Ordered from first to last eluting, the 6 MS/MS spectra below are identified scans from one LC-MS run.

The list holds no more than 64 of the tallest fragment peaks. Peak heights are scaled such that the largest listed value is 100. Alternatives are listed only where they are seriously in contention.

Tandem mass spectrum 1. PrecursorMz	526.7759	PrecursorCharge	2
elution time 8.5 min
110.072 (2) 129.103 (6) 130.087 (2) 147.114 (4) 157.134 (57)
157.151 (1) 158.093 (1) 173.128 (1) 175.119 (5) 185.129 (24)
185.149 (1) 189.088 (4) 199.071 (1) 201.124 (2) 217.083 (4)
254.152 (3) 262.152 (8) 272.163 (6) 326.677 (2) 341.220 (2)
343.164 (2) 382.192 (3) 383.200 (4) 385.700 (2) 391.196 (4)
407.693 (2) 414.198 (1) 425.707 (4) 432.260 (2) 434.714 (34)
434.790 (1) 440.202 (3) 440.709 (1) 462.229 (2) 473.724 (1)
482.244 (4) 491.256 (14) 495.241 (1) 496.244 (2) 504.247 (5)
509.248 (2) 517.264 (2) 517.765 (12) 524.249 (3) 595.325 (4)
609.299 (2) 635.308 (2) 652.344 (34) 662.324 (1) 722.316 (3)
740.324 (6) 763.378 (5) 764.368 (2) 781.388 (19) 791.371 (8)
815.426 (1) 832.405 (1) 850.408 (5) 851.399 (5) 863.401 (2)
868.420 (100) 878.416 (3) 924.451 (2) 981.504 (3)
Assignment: ALSEGYREK (99%)
Monoisotopic mass: 1051.5298 Da | Precursor mass error: +7.0 ppm | Explained intensity: 80% | Taxon: Methanococcus maripaludis
Ions assigned:
110.072 (2)(none) 129.103 (6)(y1-H2O) 130.087 (2)(y1-NH3) 147.114 (4)(y1) 157.134 (57)(a2)
157.151 (1)(none) 158.093 (1)(none) 173.128 (1)(LS-CO internal) 175.119 (5)(none) 185.129 (24)(b2)
185.149 (1)(none) 189.088 (4)(SE-CO internal) 199.071 (1)(SE-H2O internal) 201.124 (2)(LS internal) 217.083 (4)(SE internal)
254.152 (3)(b3-H2O) 262.152 (8)(none) 272.163 (6)(b3) 326.677 (2)(y5^2+) 341.220 (2)(none)
343.164 (2)(none) 382.192 (3)(y6-H2O^2+) 383.200 (4)(none) 385.700 (2)(none) 391.196 (4)(y6^2+)
407.693 (2)(none) 414.198 (1)(none) 425.707 (4)(y7-H2O^2+) 432.260 (2)(y3) 434.714 (34)(y7^2+)
434.790 (1)(none) 440.202 (3)(none) 440.709 (1)(none) 462.229 (2)(none) 473.724 (1)(none)
482.244 (4)(none) 491.256 (14)(y8^2+) 495.241 (1)(none) 496.244 (2)(none) 504.247 (5)(none)
509.248 (2)(none) 517.264 (2)(none) 517.765 (12)(prec-H2O^2+) 524.249 (3)(none) 595.325 (4)(y4)
609.299 (2)(none) 635.308 (2)(none) 652.344 (34)(y5) 662.324 (1)(none) 722.316 (3)(none)
740.324 (6)(none) 763.378 (5)(y6-H2O) 764.368 (2)(y6-NH3) 781.388 (19)(y6) 791.371 (8)(none)
815.426 (1)(none) 832.405 (1)(none) 850.408 (5)(y7-H2O) 851.399 (5)(y7-NH3) 863.401 (2)(none)
868.420 (100)(y7) 878.416 (3)(none) 924.451 (2)(none) 981.504 (3)(y8)

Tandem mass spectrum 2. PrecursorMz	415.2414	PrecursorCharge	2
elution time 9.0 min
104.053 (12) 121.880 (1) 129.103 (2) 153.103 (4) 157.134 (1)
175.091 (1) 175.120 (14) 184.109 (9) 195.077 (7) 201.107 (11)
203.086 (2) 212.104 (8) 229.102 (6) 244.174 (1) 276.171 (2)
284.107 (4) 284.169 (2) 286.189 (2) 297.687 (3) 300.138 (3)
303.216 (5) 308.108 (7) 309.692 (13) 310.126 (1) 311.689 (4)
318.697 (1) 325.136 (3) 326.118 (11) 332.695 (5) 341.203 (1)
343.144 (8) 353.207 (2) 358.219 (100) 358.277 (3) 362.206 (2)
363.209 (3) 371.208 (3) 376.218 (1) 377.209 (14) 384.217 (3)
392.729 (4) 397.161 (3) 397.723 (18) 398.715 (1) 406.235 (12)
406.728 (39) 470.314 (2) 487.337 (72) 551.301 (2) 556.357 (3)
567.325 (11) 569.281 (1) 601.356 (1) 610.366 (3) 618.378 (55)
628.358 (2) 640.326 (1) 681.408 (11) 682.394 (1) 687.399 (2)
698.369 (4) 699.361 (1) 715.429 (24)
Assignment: NPMAIKR (99%)
Monoisotopic mass: 828.4640 Da | Precursor mass error: +5.1 ppm | Explained intensity: 76% | Taxon: Nitratidesulfovibrio vulgaris
Ions assigned:
104.053 (12)(immonium M) 121.880 (1)(none) 129.103 (2)(none) 153.103 (4)(none) 157.134 (1)(none)
175.091 (1)(MA-CO internal) 175.120 (14)(y1) 184.109 (9)(a2) 195.077 (7)(b2-NH3) 201.107 (11)(PM-CO internal)
203.086 (2)(MA internal) 212.104 (8)(b2) 229.102 (6)(PM internal) 244.174 (1)(y4^2+) 276.171 (2)(none)
284.107 (4)(none) 284.169 (2)(none) 286.189 (2)(y2-NH3) 297.687 (3)(none) 300.138 (3)(PMA internal)
303.216 (5)(y2) 308.108 (7)(none) 309.692 (13)(y5^2+) 310.126 (1)(none) 311.689 (4)(none)
318.697 (1)(none) 325.136 (3)(b3-H2O) 326.118 (11)(b3-NH3) 332.695 (5)(none) 341.203 (1)(none)
343.144 (8)(b3) 353.207 (2)(none) 358.219 (100)(y6^2+) 358.277 (3)(none) 362.206 (2)(none)
363.209 (3)(none) 371.208 (3)(none) 376.218 (1)(none) 377.209 (14)(none) 384.217 (3)(none)
392.729 (4)(none) 397.161 (3)(none) 397.723 (18)(none) 398.715 (1)(none) 406.235 (12)(prec-H2O^2+)
406.728 (39)(prec-NH3^2+) 470.314 (2)(y4-NH3) 487.337 (72)(y4) 551.301 (2)(none) 556.357 (3)(none)
567.325 (11)(none) 569.281 (1)(none) 601.356 (1)(y5-NH3) 610.366 (3)(none) 618.378 (55)(y5)
628.358 (2)(none) 640.326 (1)(none) 681.408 (11)(none) 682.394 (1)(none) 687.399 (2)(none)
698.369 (4)(none) 699.361 (1)(none) 715.429 (24)(y6)

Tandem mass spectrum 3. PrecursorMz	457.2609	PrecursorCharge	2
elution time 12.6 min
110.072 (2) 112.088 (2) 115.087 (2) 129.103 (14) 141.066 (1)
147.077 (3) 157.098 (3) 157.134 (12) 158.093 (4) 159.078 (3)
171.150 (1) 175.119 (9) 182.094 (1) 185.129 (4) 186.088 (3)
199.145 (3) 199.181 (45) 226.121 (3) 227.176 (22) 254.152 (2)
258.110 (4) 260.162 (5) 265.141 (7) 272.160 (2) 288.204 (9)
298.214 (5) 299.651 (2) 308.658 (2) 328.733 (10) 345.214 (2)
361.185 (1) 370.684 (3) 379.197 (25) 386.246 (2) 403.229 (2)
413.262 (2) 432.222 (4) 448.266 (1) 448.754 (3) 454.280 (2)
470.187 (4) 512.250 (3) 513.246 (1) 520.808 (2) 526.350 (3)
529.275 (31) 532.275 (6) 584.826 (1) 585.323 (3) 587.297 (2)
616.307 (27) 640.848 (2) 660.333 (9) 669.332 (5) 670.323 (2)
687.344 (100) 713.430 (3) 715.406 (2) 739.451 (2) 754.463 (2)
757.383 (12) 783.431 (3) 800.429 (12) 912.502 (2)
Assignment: LLASPAGER (99%)
Monoisotopic mass: 912.5029 Da | Precursor mass error: +4.8 ppm | Explained intensity: 66% | Taxon: Nitratidesulfovibrio vulgaris
Ions assigned:
110.072 (2)(none) 112.088 (2)(immonium R-NH3) 115.087 (2)(none) 129.103 (14)(none) 141.066 (1)(AS-H2O internal)
147.077 (3)(none) 157.098 (3)(none) 157.134 (12)(LA-CO internal) 158.093 (4)(y1-NH3) 159.078 (3)(AS internal)
171.150 (1)(none) 175.119 (9)(y1) 182.094 (1)(none) 185.129 (4)(LA internal) 186.088 (3)(none)
199.145 (3)(none) 199.181 (45)(a2) 226.121 (3)(PAG internal) 227.176 (22)(b2) 254.152 (2)(none)
258.110 (4)(AGE internal) 260.162 (5)(none) 265.141 (7)(y5^2+) 272.160 (2)(LAS internal) 288.204 (9)(none)
298.214 (5)(b3) 299.651 (2)(y6-H2O^2+) 308.658 (2)(y6^2+) 328.733 (10)(none) 345.214 (2)(none)
361.185 (1)(y3) 370.684 (3)(none) 379.197 (25)(none) 386.246 (2)(none) 403.229 (2)(none)
413.262 (2)(none) 432.222 (4)(y4) 448.266 (1)(none) 448.754 (3)(none) 454.280 (2)(none)
470.187 (4)(none) 512.250 (3)(y5-NH3) 513.246 (1)(none) 520.808 (2)(none) 526.350 (3)(none)
529.275 (31)(y5) 532.275 (6)(none) 584.826 (1)(none) 585.323 (3)(none) 587.297 (2)(none)
616.307 (27)(y6) 640.848 (2)(none) 660.333 (9)(none) 669.332 (5)(y7-H2O) 670.323 (2)(y7-NH3)
687.344 (100)(y7) 713.430 (3)(none) 715.406 (2)(none) 739.451 (2)(none) 754.463 (2)(none)
757.383 (12)(none) 783.431 (3)(none) 800.429 (12)(y8) 912.502 (2)(none)
Probable second peptide in the scan: GVPQEDLR [z=2] - b2 157.10, b3 254.15, y2 288.20, y3 403.23, y4 532.28, y5 660.33, y6 757.38

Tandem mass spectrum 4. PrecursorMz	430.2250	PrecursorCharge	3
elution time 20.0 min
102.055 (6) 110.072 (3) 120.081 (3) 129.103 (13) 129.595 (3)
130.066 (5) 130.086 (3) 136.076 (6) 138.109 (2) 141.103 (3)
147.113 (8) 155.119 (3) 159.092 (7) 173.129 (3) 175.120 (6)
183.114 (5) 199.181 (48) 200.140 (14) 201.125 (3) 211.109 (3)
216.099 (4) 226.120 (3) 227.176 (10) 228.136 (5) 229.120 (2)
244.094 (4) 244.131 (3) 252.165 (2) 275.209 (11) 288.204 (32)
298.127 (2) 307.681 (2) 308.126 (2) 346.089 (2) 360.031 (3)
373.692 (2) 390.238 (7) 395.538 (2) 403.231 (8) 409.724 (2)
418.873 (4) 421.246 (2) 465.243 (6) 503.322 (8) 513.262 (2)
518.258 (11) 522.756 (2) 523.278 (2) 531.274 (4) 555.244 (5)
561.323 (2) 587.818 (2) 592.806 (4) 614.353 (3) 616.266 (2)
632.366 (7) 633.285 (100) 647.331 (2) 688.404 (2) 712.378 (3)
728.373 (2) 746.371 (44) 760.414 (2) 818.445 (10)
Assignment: NLNEWEIDKK (99%)
Monoisotopic mass: 1287.6459 Da | Precursor mass error: +5.6 ppm | Explained intensity: 27% | Taxon: Methanococcus maripaludis
Ions assigned:
102.055 (6)(immonium E) 110.072 (3)(none) 120.081 (3)(none) 129.103 (13)(y1-H2O) 129.595 (3)(y2-NH3^2+)
130.066 (5)(none) 130.086 (3)(y1-NH3) 136.076 (6)(none) 138.109 (2)(y2^2+) 141.103 (3)(none)
147.113 (8)(y1) 155.119 (3)(none) 159.092 (7)(immonium W) 173.129 (3)(none) 175.120 (6)(none)
183.114 (5)(none) 199.181 (48)(none) 200.140 (14)(a2) 201.125 (3)(none) 211.109 (3)(b2-NH3)
216.099 (4)(none) 226.120 (3)(none) 227.176 (10)(none) 228.136 (5)(b2) 229.120 (2)(none)
244.094 (4)(none) 244.131 (3)(none) 252.165 (2)(y4^2+) 275.209 (11)(y2) 288.204 (32)(none)
298.127 (2)(none) 307.681 (2)(y5-H2O^2+) 308.126 (2)(none) 346.089 (2)(none) 360.031 (3)(none)
373.692 (2)(none) 390.238 (7)(y3) 395.538 (2)(none) 403.231 (8)(none) 409.724 (2)(y6^2+)
418.873 (4)(none) 421.246 (2)(none) 465.243 (6)(y7-H2O^2+) 503.322 (8)(y4) 513.262 (2)(none)
518.258 (11)(none) 522.756 (2)(y8-NH3^2+) 523.278 (2)(none) 531.274 (4)(y8^2+) 555.244 (5)(none)
561.323 (2)(none) 587.818 (2)(y9^2+) 592.806 (4)(none) 614.353 (3)(y5-H2O) 616.266 (2)(none)
632.366 (7)(y5) 633.285 (100)(none) 647.331 (2)(none) 688.404 (2)(none) 712.378 (3)(none)
728.373 (2)(none) 746.371 (44)(none) 760.414 (2)(none) 818.445 (10)(y6)
Probable second peptide in the scan: LLDDDLR [z=2] - y1 175.12, b2 227.18, y2 288.20, y3 403.23, y4 518.26, y5 633.29, y6 746.37

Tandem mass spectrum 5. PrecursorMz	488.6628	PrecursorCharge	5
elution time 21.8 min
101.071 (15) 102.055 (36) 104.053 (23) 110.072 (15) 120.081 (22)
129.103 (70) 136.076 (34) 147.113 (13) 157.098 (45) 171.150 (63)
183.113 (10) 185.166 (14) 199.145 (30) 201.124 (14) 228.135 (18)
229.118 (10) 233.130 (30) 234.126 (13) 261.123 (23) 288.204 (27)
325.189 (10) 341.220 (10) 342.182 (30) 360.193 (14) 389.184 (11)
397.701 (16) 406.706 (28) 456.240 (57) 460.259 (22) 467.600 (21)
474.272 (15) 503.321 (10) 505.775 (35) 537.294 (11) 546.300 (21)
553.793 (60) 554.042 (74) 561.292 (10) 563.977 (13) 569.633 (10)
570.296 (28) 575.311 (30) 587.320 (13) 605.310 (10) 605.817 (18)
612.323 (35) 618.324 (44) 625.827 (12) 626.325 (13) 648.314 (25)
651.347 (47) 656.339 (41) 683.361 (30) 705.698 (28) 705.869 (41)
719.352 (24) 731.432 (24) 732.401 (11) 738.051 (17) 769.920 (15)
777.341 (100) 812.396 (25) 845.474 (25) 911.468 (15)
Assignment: VGAPYVENAKVTAEVVEHGRGEK (99%)
Monoisotopic mass: 2438.2554 Da | Precursor mass error: +9.1 ppm | Explained intensity: 62% | Taxon: Nitratidesulfovibrio vulgaris
Ions assigned:
101.071 (15)(none) 102.055 (36)(immonium E) 104.053 (23)(none) 110.072 (15)(immonium H) 120.081 (22)(none)
129.103 (70)(a2) 136.076 (34)(immonium Y) 147.113 (13)(y1) 157.098 (45)(b2) 171.150 (63)(VV-CO internal)
183.113 (10)(VT-H2O internal) 185.166 (14)(none) 199.145 (30)(VV internal) 201.124 (14)(VT internal) 228.135 (18)(b3)
229.118 (10)(VE internal) 233.130 (30)(PY-CO internal) 234.126 (13)(none) 261.123 (23)(PY internal) 288.204 (27)(none)
325.189 (10)(b4) 341.220 (10)(none) 342.182 (30)(y6^2+) 360.193 (14)(PYV internal) 389.184 (11)(GAPY internal)
397.701 (16)(y7-H2O^2+) 406.706 (28)(y7^2+) 456.240 (57)(y8^2+) 460.259 (22)(none) 467.600 (21)(none)
474.272 (15)(none) 503.321 (10)(none) 505.775 (35)(y9^2+) 537.294 (11)(y15^3+) 546.300 (21)(y5)
553.793 (60)(none) 554.042 (74)(none) 561.292 (10)(y10-H2O^2+) 563.977 (13)(none) 569.633 (10)(none)
570.296 (28)(y10^2+) 575.311 (30)(y16^3+) 587.320 (13)(b6) 605.310 (10)(none) 605.817 (18)(y11^2+)
612.323 (35)(none) 618.324 (44)(y17^3+) 625.827 (12)(none) 626.325 (13)(none) 648.314 (25)(none)
651.347 (47)(y18^3+) 656.339 (41)(y12^2+) 683.361 (30)(y6) 705.698 (28)(y19^3+) 705.869 (41)(y13^2+)
719.352 (24)(none) 731.432 (24)(none) 732.401 (11)(none) 738.051 (17)(y20^3+) 769.920 (15)(y14^2+)
777.341 (100)(none) 812.396 (25)(y7) 845.474 (25)(none) 911.468 (15)(y8)

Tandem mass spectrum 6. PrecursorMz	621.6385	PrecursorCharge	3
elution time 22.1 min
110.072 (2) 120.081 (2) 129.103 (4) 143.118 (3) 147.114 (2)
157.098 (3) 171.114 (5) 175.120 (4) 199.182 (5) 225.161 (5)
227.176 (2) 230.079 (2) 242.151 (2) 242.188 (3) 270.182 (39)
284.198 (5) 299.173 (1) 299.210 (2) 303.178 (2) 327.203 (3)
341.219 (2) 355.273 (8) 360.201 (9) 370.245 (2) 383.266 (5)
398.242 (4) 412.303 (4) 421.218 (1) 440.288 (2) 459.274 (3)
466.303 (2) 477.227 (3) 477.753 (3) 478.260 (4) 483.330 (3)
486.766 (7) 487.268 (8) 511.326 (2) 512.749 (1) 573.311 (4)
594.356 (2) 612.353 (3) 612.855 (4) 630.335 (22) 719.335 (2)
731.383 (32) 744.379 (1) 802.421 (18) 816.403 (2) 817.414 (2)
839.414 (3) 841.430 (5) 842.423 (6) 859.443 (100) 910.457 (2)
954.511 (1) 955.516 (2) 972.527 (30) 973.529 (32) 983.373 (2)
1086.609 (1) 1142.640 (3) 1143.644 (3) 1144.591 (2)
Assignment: DNFKDVPHAVEYATEK (90%)
Monoisotopic mass: 1861.8846 Da | Precursor mass error: +4.8 ppm | Explained intensity: 6% | Taxon: Nitratidesulfovibrio vulgaris
Ions assigned:
110.072 (2)(immonium H) 120.081 (2)(immonium F) 129.103 (4)(y1-H2O) 143.118 (3)(none) 147.114 (2)(y1)
157.098 (3)(none) 171.114 (5)(none) 175.120 (4)(none) 199.182 (5)(none) 225.161 (5)(none)
227.176 (2)(none) 230.079 (2)(b2) 242.151 (2)(none) 242.188 (3)(none) 270.182 (39)(none)
284.198 (5)(none) 299.173 (1)(none) 299.210 (2)(none) 303.178 (2)(none) 327.203 (3)(none)
341.219 (2)(none) 355.273 (8)(none) 360.201 (9)(none) 370.245 (2)(none) 383.266 (5)(none)
398.242 (4)(none) 412.303 (4)(none) 421.218 (1)(none) 440.288 (2)(none) 459.274 (3)(none)
466.303 (2)(none) 477.227 (3)(b8^2+) 477.753 (3)(none) 478.260 (4)(none) 483.330 (3)(none)
486.766 (7)(none) 487.268 (8)(none) 511.326 (2)(none) 512.749 (1)(b9^2+) 573.311 (4)(none)
594.356 (2)(none) 612.353 (3)(none) 612.855 (4)(none) 630.335 (22)(none) 719.335 (2)(b6)
731.383 (32)(none) 744.379 (1)(none) 802.421 (18)(none) 816.403 (2)(b7) 817.414 (2)(y14^2+)
839.414 (3)(y7) 841.430 (5)(none) 842.423 (6)(none) 859.443 (100)(none) 910.457 (2)(y8)
954.511 (1)(none) 955.516 (2)(none) 972.527 (30)(none) 973.529 (32)(none) 983.373 (2)(none)
1086.609 (1)(none) 1142.640 (3)(none) 1143.644 (3)(none) 1144.591 (2)(y10)
Probable second peptide in the scan: VGILGATGNVGQR [z=2] - b2 157.10, y1 175.12, b3 270.18, y2 303.18, y3 360.20, b4 383.27, b5 440.29, b6 511.33, y5 573.31, y6 630.34, y7 731.38, y8 802.42, y9 859.44, y10 972.53, y12 1142.64

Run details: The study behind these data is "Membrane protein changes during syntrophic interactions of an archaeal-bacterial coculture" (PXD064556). The study's record names Nitratidesulfovibrio vulgaris str. Hildenborough and Methanococcus maripaludis S2. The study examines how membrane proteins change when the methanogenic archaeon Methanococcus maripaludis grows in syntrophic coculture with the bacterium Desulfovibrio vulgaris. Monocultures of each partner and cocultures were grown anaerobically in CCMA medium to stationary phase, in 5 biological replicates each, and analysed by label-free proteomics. The sample: material: whole cells; medium: CCMA medium, anaerobic, 37 °C; time: stationary phase. The protease used was trypsin. Tandem mass spectra were obtained on Orbitrap Exploris 480 by means of HCD fragmentation.